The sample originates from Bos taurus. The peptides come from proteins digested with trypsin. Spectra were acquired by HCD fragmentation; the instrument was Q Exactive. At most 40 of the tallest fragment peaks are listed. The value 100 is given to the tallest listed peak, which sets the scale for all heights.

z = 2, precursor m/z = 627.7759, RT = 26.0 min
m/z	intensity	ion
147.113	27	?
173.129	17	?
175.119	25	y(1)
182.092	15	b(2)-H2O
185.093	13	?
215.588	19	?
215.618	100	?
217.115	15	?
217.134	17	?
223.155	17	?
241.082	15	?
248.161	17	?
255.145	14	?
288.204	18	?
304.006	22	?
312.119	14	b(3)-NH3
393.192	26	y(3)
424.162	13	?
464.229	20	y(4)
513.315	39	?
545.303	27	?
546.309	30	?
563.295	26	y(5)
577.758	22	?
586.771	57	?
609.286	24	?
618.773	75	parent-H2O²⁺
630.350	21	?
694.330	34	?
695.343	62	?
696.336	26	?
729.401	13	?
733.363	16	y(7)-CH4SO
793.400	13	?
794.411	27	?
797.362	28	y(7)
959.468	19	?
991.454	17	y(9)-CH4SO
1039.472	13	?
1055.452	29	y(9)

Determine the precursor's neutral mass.
Taking the proton mass 1.00728 off the m/z and then multiplying by 2 gives 1253.537 Da.

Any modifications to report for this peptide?
Yes, report oxidation on M6.

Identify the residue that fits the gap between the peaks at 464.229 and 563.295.
The residue mass of valine (V) is 99.068, which matches the gap of 99.066.

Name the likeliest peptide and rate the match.
QAEESM(ox)VASMR
Chance of being right: 0.99